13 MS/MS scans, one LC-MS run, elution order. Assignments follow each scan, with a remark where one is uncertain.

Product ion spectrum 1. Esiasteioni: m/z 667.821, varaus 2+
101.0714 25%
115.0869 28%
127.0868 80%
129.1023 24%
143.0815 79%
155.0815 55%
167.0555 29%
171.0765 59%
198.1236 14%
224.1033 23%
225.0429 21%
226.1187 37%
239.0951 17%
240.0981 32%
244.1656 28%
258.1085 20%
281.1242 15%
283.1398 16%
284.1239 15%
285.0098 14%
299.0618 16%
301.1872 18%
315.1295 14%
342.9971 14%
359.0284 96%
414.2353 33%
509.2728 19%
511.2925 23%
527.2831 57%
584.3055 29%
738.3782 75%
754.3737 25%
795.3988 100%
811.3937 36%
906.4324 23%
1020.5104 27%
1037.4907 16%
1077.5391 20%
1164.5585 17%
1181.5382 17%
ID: GP(+15.99)SGPQGPGGP(+15.99)P(+15.99)GPK (65%) or GP(+15.99)SGPQGP(+15.99)GGPP(+15.99)GPK (5%) or something unlisted (30%)
Localization is not certain.
Precursor neutral mass: 1333.627 Da
Peak assignments under the best match:
ion	m/z
Q immonium	101.0714
int GP-CO	127.0868
y1-H2O	129.1023
a2	143.0815
int GP	155.0815
b2	171.0765
int PQ-CO	198.1236
int PQ	226.1187
b3-H2O	240.0981
y2	244.1656
b3	258.1085
int GPQ	283.1398
int GP(+15.99)P(+15.99)	284.1239
y3	301.1872
b4	315.1295
y4	414.2353
y5	527.2831
y6	584.3055
y8	738.3782
y9	795.3988
y10-NH3	906.4324
y11	1020.5104
y12	1077.5391
y13	1164.5585

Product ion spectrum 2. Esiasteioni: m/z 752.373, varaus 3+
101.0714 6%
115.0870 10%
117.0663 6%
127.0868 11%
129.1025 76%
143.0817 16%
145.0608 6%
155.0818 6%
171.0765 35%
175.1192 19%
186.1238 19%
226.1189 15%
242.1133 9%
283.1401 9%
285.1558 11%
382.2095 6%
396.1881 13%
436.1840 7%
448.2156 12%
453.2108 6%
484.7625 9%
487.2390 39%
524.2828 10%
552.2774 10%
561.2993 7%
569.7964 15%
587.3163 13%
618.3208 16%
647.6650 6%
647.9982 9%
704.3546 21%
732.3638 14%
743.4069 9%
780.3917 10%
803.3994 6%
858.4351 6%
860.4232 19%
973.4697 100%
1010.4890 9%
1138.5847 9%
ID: GSP(+15.99)GPQGVKGESGKP(+15.99)GANGLSGER (55%) or GSPGP(+15.99)QGVKGESGKP(+15.99)GANGLSGER (10%) or something unlisted (35%)
Localization is not certain.
Precursor neutral mass: 2254.097 Da
Peak assignments under the best match:
ion	m/z
Q immonium	101.0714
a2	117.0663
int GP-CO	127.0868
int P(+15.99)G-CO	143.0817
b2	145.0608
int GP	155.0818
int P(+15.99)G	171.0765
y1	175.1192
int KG	186.1238
int PQ	226.1189
int P(+15.99)GA	242.1133
int GPQ	283.1401
int QGV	285.1558
int PQGV	382.2095
int P(+15.99)GPQ	396.1881
y4	448.2156
int P(+15.99)GPQG	453.2108
y10^2	487.2390
int P(+15.99)GPQGV	552.2774
y5	561.2993
y6	618.3208
y22^3	704.3546
y7	732.3638
y16^2	780.3917
y8	803.3994
y18^2	858.4351
y9	860.4232
y10	973.4697
b11	1010.4890

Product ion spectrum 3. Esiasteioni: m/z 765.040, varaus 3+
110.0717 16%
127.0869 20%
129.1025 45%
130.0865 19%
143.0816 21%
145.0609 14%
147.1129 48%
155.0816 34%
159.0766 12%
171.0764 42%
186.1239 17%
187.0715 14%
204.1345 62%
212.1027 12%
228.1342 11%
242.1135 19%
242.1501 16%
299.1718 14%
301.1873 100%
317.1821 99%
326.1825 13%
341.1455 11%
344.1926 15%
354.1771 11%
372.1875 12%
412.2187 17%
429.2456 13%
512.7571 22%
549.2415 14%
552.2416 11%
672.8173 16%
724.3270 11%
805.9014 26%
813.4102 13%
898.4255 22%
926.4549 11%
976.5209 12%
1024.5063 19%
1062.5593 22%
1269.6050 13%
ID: GGLGSP(+15.99)GP(+15.99)KGDKGEPGGPGADGVP(+15.99)GK (30%) or GGLGSP(+15.99)GP(+15.99)KGDKGEPGGP(+15.99)GADGVPGK (5%) or something unlisted (65%)
Localization is not certain.
Precursor neutral mass: 2292.098 Da
Peak assignments under the best match:
ion	m/z
y1-H2O	129.1025
y1-NH3	130.0865
y1	147.1129
y2-H2O	186.1239
y2	204.1345
int PGG	212.1027
b3	228.1342
y3-H2O	299.1718
y3	317.1821
int GEPG	341.1455
a5	344.1926
b5-H2O	354.1771
b5	372.1875
int P(+15.99)GP(+15.99)K	412.2187
int KGDK	429.2456
y12^2	512.7571
y9	813.4102
y12	1024.5063
b14	1269.6050

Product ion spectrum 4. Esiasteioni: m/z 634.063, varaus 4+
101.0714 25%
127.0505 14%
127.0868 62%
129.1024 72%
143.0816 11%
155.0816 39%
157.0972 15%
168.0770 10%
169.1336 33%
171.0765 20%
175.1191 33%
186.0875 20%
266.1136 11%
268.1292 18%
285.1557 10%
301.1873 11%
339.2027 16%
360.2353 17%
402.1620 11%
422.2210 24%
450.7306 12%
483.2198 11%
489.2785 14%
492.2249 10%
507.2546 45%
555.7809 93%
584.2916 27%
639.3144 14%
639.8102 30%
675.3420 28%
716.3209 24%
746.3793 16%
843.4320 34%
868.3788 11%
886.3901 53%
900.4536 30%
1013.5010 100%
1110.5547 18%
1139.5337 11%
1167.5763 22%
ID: GDTGAKGEP(+15.99)GPVGVQGPP(+15.99)GPAGEEGKR (75%) or something unlisted (25%)
Precursor neutral mass: 2532.223 Da
Peak assignments:
ion	m/z
Q immonium	101.0714
int GP-CO	127.0868
int VG-CO	129.1024
int P(+15.99)G-CO	143.0816
int GP	155.0816
int VG	157.0972
int P(+15.99)G	171.0765
y1	175.1191
int QG	186.0875
int P(+15.99)GP	268.1292
int GVQ	285.1557
y3	360.2353
b5	402.1620
y8^2	422.2210
y9^2	450.7306
b11-H2O^2	483.2198
y4	489.2785
b11^2	492.2249
y10^2	507.2546
y11^2	555.7809
y12^2	584.2916
y13-H2O^2	639.3144
y13-NH3^2	639.8102
y6	675.3420
b8	716.3209
y7	746.3793
y8	843.4320
b10-H2O	868.3788
b10	886.3901
y9	900.4536
y10	1013.5010
y11	1110.5547
b13	1139.5337
y12	1167.5763

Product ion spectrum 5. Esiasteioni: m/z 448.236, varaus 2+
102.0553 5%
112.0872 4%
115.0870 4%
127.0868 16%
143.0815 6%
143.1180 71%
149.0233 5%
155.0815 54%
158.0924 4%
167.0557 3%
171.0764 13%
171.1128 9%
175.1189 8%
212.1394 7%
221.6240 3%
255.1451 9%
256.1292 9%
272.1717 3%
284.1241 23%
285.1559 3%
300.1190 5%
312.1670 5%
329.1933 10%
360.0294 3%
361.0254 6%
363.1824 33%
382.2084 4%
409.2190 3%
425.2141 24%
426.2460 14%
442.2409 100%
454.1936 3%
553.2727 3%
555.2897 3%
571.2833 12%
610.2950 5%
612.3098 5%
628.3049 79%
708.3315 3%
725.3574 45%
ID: GLPGEP(+15.99)GPR (75%) or something unlisted (25%)
Precursor neutral mass: 894.457 Da
Peak assignments:
ion	m/z
E immonium	102.0553
R-NH3 immonium	112.0872
int PG-CO	127.0868
int P(+15.99)G-CO	143.0815
a2	143.1180
int PG	155.0815
y1-NH3	158.0924
int P(+15.99)G	171.0764
b2	171.1128
y1	175.1189
y4^2	221.6240
y2-NH3	255.1451
y2	272.1717
int PGE	284.1241
int GEP(+15.99)	300.1190
y3-NH3	312.1670
y3	329.1933
y7^2	363.1824
y4-NH3	425.2141
y4	442.2409
int PGEP(+15.99)G	454.1936
y5-H2O	553.2727
y5	571.2833
y6-H2O	610.2950
y6	628.3049
y7-NH3	708.3315
y7	725.3574

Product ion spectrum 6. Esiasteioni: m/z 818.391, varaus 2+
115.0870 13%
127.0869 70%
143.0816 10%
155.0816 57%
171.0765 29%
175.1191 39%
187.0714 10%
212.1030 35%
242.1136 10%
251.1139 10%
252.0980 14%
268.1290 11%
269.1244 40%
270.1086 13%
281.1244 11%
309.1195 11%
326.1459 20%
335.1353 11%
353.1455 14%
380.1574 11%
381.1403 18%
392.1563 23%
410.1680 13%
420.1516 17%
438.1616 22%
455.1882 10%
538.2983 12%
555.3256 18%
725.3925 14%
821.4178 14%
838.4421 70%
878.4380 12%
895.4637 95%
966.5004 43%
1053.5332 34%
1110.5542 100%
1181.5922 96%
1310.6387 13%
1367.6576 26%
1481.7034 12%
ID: GPNGEAGSAGP(+15.99)P(+15.99)GPP(+15.99)GLR (70%) or something unlisted (30%)
Precursor neutral mass: 1634.767 Da
Peak assignments:
ion	m/z
a2	127.0869
int GP(+15.99)-CO	143.0816
b2	155.0816
int GP(+15.99)	171.0765
y1	175.1191
int GE	187.0714
int PN	212.1030
int AGP(+15.99)	242.1136
b3-H2O	251.1139
b3-NH3	252.0980
int P(+15.99)GP	268.1290
b3	269.1244
b4-NH3	309.1195
b4	326.1459
b5-NH3	438.1616
b5	455.1882
y5-NH3	538.2983
y5	555.3256
y7	725.3925
y8-NH3	821.4178
y8	838.4421
y9-NH3	878.4380
y9	895.4637
y10	966.5004
y11	1053.5332
y12	1110.5542
y13	1181.5922
y14	1310.6387
y15	1367.6576
y16	1481.7034

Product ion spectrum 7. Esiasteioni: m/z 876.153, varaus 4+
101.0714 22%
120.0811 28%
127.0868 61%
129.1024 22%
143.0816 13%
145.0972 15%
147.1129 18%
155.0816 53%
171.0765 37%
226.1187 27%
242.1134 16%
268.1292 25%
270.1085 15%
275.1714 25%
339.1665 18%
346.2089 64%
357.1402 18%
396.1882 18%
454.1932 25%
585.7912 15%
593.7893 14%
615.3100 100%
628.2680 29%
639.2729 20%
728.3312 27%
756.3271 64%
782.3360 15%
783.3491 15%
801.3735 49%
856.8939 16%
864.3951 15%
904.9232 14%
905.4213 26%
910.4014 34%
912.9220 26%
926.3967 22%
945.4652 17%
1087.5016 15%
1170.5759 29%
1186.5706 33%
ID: no reliable match
Precursor neutral mass: 3500.583 Da

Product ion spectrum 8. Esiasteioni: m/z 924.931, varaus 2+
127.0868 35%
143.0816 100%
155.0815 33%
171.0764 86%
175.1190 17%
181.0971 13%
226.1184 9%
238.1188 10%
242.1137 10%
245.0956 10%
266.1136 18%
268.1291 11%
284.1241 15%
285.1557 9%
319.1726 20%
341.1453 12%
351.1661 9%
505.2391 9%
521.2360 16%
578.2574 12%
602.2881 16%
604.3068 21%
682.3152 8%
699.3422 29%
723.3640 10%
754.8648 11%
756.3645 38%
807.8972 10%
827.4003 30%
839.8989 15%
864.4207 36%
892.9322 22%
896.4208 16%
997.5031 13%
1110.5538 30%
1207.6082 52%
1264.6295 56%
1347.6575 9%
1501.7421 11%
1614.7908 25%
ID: GP(+15.99)P(+15.99)GPM(+15.99)GPP(+15.99)GLAGPPGESGR (25%) or GP(+15.99)P(+15.99)GPM(+15.99)GPP(+15.99)GIAGPPGESGR (25%) or GP(+15.99)P(+15.99)GP(+15.99)MGPP(+15.99)GLAGPPGESGR (25%) or something unlisted (25%)
Precursor neutral mass: 1847.847 Da
Peak assignments under the best match:
ion	m/z
int GP-CO	127.0868
a2	143.0816
int GP	155.0815
b2	171.0764
y1	175.1190
int AGP	226.1184
int PM(+15.99)	245.0956
b3-H2O	266.1136
int P(+15.99)GP	268.1291
b3	284.1241
y3	319.1726
b4	341.1453
y5	505.2391
b6-CH4SO	521.2360
b7-CH4SO	578.2574
y6	602.2881
y13^2	604.3068
y7-NH3	682.3152
y7	699.3422
y16^2	754.8648
y8	756.3645
y18-CH4SO^2	807.8972
y9	827.4003
y18^2	839.8989
y19-CH4SO^2	864.4207
p-CH4SO^2	892.9322
y19^2	896.4208
y11	997.5031
y12	1110.5538
y13	1207.6082
y14	1264.6295
y15-CH4SO	1347.6575
y17-CH4SO	1501.7421
y18-CH4SO	1614.7908

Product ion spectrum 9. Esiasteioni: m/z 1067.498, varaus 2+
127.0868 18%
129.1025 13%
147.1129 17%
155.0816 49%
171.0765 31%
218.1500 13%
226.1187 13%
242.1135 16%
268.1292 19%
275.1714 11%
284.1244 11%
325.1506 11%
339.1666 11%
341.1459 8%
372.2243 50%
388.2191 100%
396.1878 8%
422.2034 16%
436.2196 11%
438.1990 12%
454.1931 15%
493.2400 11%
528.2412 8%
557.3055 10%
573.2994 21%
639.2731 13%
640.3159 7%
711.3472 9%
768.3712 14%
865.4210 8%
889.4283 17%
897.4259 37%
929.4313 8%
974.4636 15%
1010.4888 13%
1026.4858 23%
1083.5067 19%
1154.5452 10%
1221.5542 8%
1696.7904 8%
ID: GEPGPP(+15.99)GPAGFAGPP(+15.99)GADGQP(+15.99)GAK (70%) or something unlisted (30%)
Precursor neutral mass: 2132.981 Da
Peak assignments:
ion	m/z
int PG-CO	127.0868
y1-H2O	129.1025
y1	147.1129
int PG	155.0816
int P(+15.99)G	171.0765
y2	218.1500
int GPA	226.1187
int QP(+15.99)	242.1135
int GPP(+15.99)	268.1292
y3	275.1714
b3	284.1244
int GPP(+15.99)G	325.1506
int P(+15.99)GPA	339.1666
b4	341.1459
y4	388.2191
int P(+15.99)GPAG	396.1878
int PGPP(+15.99)G	422.2034
int PP(+15.99)GPA	436.2196
b5	438.1990
int PP(+15.99)GAD	454.1931
int PP(+15.99)GPAG	493.2400
y6	573.2994
y20^2	897.4259
y10	929.4313
y22^2	974.4636
y11	1026.4858
y12	1083.5067
y13	1154.5452
y19	1696.7904

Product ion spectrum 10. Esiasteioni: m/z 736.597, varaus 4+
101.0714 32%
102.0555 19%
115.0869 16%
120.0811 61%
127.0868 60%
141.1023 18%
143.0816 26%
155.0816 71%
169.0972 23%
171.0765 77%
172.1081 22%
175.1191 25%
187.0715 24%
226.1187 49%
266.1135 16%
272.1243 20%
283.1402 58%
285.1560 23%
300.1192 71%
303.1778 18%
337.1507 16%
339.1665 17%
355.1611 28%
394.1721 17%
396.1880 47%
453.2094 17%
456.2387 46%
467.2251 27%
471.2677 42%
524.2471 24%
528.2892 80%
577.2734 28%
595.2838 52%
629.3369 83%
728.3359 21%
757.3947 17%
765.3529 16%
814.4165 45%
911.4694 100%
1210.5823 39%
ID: GPP(+15.99)GAAGAP(+15.99)GPQGFQGPAGEP(+15.99)GEPGQTGPAGAR (35%) or something unlisted (65%)
Precursor neutral mass: 2942.359 Da
Peak assignments:
ion	m/z
Q immonium	101.0714
E immonium	102.0555
int AA-CO	115.0869
F immonium	120.0811
a2	127.0868
int PA-CO	141.1023
int AA	143.0816
b2	155.0816
int PA	169.0972
int P(+15.99)G	171.0765
y1	175.1191
int GE	187.0715
int PQ	226.1187
int GPQ	283.1402
int GEP(+15.99)	300.1192
y3	303.1778
int PP(+15.99)GA	339.1665
int PAGE	355.1611
b5	396.1880
int P(+15.99)GPQG	453.2094
y10^2	456.2387
b6	467.2251
y5	471.2677
b7	524.2471
y6	528.2892
b8-H2O	577.2734
b8	595.2838
y7	629.3369
y8	757.3947
b10	765.3529
y9	814.4165
y10	911.4694
y13	1210.5823

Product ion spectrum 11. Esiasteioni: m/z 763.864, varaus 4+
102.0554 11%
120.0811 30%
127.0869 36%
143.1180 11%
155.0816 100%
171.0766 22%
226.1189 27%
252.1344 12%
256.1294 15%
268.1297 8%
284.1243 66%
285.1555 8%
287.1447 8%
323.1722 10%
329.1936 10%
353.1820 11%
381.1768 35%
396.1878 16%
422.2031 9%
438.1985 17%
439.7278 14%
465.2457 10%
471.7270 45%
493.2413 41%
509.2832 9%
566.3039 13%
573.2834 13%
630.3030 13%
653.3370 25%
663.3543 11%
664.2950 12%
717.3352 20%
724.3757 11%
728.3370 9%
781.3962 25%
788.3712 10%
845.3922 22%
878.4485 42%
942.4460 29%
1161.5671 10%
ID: GLP(+15.99)GPPGAPGPQGFQGPP(+15.99)GEPGEPGASGPM(+15.99)GPR (10%) or GLP(+15.99)GPPGAPGPQGFQGPPGEP(+15.99)GEPGASGPM(+15.99)GPR (10%) or GLP(+15.99)GPPGAP(+15.99)GPQGFQGPPGEPGEPGASGPM(+15.99)GPR (10%) or GLP(+15.99)GPPGAP(+15.99)GPQGFQGPPGEPGEPGASGP(+15.99)MGPR (5%) or something unlisted (65%)
Localization is not certain.
Precursor neutral mass: 3051.427 Da
Peak assignments under the best match:
ion	m/z
E immonium	102.0554
F immonium	120.0811
a2	143.1180
int PGA	226.1189
int GPP	252.1344
int P(+15.99)GP	268.1297
int GEP	284.1243
y5^2	287.1447
b4-H2O	323.1722
y3	329.1936
int PGEP	381.1768
int QGPP(+15.99)	396.1878
int P(+15.99)GPPG	422.2031
int PGEPG	438.1985
y10-CH4SO^2	439.7278
y10^2	471.7270
int P(+15.99)GPPGA	493.2413
y5-CH4SO	509.2832
y6-CH4SO	566.3039
y5	573.2834
y6	630.3030
y7-CH4SO	653.3370
y7	717.3352
y8-CH4SO	724.3757
y9-CH4SO	781.3962
y8	788.3712
y9	845.3922
y10-CH4SO	878.4485
y10	942.4460
y13-CH4SO	1161.5671

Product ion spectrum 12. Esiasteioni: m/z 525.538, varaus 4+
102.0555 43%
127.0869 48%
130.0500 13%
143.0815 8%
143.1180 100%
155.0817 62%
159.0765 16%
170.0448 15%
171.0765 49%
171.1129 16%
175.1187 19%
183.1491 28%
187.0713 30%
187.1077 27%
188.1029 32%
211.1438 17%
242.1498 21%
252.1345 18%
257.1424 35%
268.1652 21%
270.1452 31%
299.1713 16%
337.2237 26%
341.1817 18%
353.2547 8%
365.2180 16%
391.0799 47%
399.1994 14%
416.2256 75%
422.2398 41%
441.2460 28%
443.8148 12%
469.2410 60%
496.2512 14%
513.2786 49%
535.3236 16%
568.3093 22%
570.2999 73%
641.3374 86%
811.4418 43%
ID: GLP(+15.99)GVAGAVGEPGPLGIAGPP(+15.99)GAR (35%) or something unlisted (65%)
Precursor neutral mass: 2098.123 Da
Peak assignments:
ion	m/z
E immonium	102.0555
int PG-CO	127.0869
int P(+15.99)G-CO	143.0815
a2	143.1180
int PG	155.0817
int GE-CO	159.0765
int P(+15.99)G	171.0765
b2	171.1129
y1	175.1187
int PL-CO	183.1491
int GE	187.0713
int PL	211.1438
int GIA	242.1498
int PGP	252.1345
y5^2	257.1424
int GPL	268.1652
int P(+15.99)GV	270.1452
int VAGA	299.1713
b4	341.1817
int PGPL	365.2180
y4-NH3	399.1994
y4	416.2256
b5-H2O	422.2398
int P(+15.99)GVAGA	469.2410
y5-NH3	496.2512
y5	513.2786
int PGPLGI	535.3236
b7	568.3093
y6	570.2999
y7	641.3374
y9	811.4418

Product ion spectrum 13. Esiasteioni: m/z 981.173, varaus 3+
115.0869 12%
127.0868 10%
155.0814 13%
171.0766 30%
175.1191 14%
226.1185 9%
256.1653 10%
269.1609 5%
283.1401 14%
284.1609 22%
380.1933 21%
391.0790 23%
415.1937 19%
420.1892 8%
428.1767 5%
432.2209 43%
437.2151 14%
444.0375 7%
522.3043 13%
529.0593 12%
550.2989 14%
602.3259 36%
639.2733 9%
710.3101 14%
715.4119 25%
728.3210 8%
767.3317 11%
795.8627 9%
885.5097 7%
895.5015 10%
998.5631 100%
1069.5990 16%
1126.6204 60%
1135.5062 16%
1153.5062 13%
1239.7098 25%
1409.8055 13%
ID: GPSGEAGTAGPP(+15.99)GTPGPQGLLGAP(+15.99)GILGLP(+15.99)GSR (35%) or something unlisted (65%)
Precursor neutral mass: 2940.497 Da
Peak assignments:
ion	m/z
a2	127.0868
b2	155.0814
int P(+15.99)G	171.0766
y1	175.1191
int PQ	226.1185
int GPQ	283.1401
int P(+15.99)GI	284.1609
int PGPQ	380.1933
y4-NH3	415.1937
b5	428.1767
y4	432.2209
int PGPQG	437.2151
int PGPQGL	550.2989
y6	602.3259
b8-H2O	639.2733
b9-H2O	710.3101
y7	715.4119
b9	728.3210
b10-H2O	767.3317
y9	885.5097
y10	998.5631
y11	1069.5990
y12	1126.6204
b14-H2O	1135.5062
b14	1153.5062
y13	1239.7098
y15	1409.8055

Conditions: Sampled organism(s): Homo sapiens. Sample conditions: material: Achilles tendon; extract: fascicle (laser capture). Proteins were proteolysed with trypsin. Instrument: Q Exactive.